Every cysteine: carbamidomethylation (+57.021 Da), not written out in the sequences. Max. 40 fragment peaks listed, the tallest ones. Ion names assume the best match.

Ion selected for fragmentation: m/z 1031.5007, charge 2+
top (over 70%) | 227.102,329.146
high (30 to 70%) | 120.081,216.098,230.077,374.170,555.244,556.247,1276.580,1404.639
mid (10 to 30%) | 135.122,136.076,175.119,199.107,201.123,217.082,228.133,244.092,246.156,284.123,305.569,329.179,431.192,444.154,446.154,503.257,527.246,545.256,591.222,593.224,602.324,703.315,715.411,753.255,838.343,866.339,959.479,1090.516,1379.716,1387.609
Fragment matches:
175.12 y_1+
246.16 y_2+
503.26 y_4+
602.32 y_5+
715.41 y_6+
959.48 y_8+
1090.52 y_9+
1276.58 y_11+
1404.64 y_12+
217.08 b_2+
545.26 b_5+
1387.61 y_12-NH3+
527.25 b_5-H2O+
329.15 internal QEA
329.18 internal ISQ
Best match: TDISQIQGEMEDIVQEAR
Confidence in the match: very likely
Precursor mass error: +8.9 ppm | Matched intensity: 37% | Bond coverage: 11 of 17 | Neutral mass: 2060.987 Da | Peptide ends: one end was not made by the enzyme | Residues the ladder does not order: T1-D2, I3-Q5, G8-E9, E11-D12, Q15-E16

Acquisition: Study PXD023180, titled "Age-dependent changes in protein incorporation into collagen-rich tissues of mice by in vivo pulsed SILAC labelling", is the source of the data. Sample species: Mus musculus. Experimental condition: treatment: pulsed SILAC heavy lysine diet. The peptides result from digestion with trypsin. Precursors were fragmented using HCD.